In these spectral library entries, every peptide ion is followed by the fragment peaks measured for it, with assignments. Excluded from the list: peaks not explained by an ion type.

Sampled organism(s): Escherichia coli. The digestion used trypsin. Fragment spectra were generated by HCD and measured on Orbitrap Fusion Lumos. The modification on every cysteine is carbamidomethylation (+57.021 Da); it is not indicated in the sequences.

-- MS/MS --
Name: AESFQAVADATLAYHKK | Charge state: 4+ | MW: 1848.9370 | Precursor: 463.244
 Peak m/z INTENSITY assignment
  171.113         4 internal AV
  173.093        10        a2
  187.072         5 internal AD
  201.088        10        b2
  207.114        11 internal SF-CO
  235.109         5 internal SF
  270.110         5    b3-H2O
  275.209         4        y2
  288.120         8        b3
  359.158         4 internal ADAT
  363.168         5 internal SFQ
  373.207         4     y10^3
  406.230         6     y11^3
  412.268         6        y3
  417.179         8    b4-H2O
  430.755         7      y7^2
  434.205         5 internal SFQA
  435.189         4        b4
  466.274        15      y8^2
  523.787        28      y9^2
  545.238         4    b5-H2O
  550.301         7 y10-H2O^2
  559.306       100     y10^2
  563.248        13        b5
  575.332         8        y4
  608.841        29     y11^2
  616.275         7    b6-H2O
  634.286        29        b6
  644.359        28     y12^2
  646.370        18        y5
  699.877         4 y13-NH3^2
  708.389         5     y13^2
  759.454        13        y6
  860.502        10        y7
  931.539         6        y8
 1046.566         5        y9
 1117.603         5       y10
Match probability: 0.99

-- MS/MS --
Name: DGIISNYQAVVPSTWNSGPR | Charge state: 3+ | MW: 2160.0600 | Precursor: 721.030
 Peak m/z INTENSITY assignment
  258.146         3        a3
  268.130         2    b3-H2O
  286.141        16        b3
  399.225         5        b4
  416.227         2        y4
  492.241         3  y9-H2O^2
  501.246        55      y9^2
  530.270         3        y5
  550.780        10     y10^2
  716.350         5        y6
  745.355         2    b7-H2O
  817.398         5        y7
  881.932         2     y16^2
  891.424         3        b8
  904.431         8        y8
  938.474         3     y17^2
  945.436         3    b9-NH3
  962.461        15        b9
  983.472         4    y9-H2O
 1001.483       100        y9
 1043.519         2   b10-H2O
 1044.506         4   b10-NH3
 1061.530        20       b10
 1100.552        11       y10
 1143.575         2   b11-NH3
 1160.598        11       b11
 1199.620         2       y11
 1270.658         2       y12
Match probability: 0.99

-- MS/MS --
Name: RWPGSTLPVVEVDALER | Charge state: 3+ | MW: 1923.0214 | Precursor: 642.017
 Peak m/z INTENSITY assignment
  169.134        13 internal PV-CO
  197.129        14 internal PV
  201.124        18 internal VE-CO
  229.119        26 internal VE
  390.712        15  b7-H2O^2
  399.718        16      b7^2
  448.244        22      b8^2
  465.750        14      y8^2
  488.284        15        y4
  497.779        17      b9^2
  547.313        22     b10^2
  553.300        24 internal PGSTLP
  563.810        94     y10^2
  603.311        39        y5
  611.835        23     b11^2
  667.333        13    b6-H2O
  685.344        28        b6
  702.380        39        y6
  798.428       100        b7
  831.423        53        y7
  930.492        55        y8
  994.550        33        b9
 1126.614        54       y10
Match probability: 0.99